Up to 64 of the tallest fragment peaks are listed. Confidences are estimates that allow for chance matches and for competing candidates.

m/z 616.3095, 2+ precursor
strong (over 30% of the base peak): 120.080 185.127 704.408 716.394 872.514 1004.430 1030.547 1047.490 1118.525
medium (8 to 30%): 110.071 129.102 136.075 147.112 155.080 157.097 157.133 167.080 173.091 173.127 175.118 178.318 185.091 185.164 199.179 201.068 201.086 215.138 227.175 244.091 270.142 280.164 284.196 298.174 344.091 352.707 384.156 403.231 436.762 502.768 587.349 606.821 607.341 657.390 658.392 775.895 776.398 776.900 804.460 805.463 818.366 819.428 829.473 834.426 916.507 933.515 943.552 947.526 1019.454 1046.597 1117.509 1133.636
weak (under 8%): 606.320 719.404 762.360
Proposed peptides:
  IAC[Nethylmaleimide]DPGYVLR: 99%
Calculated mass: 1230.6067 Da
Matched intensity: 27%
Precursor neutral mass: 1230.604 Da
Residues the ladder does not order: P5-L9
Annotation: 704.408 = y6; 1047.490 = y8; 1118.525 = y9; 185.127 = b2; 157.133 = a2; 175.118 = y1; 819.428 = y7; 352.707 = y6²⁺; 136.075 = immonium Y

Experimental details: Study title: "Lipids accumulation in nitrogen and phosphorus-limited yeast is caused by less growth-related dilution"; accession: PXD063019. The study's record names Yarrowia lipolytica and Rhodotorula toruloides. Conditions of this sample: strain: IFO0880; material: cells; method: label-free data-dependent acquisition, Orbitrap Fusion Lumos. Proteolysis: trypsin. Method used for fragmentation: HCD.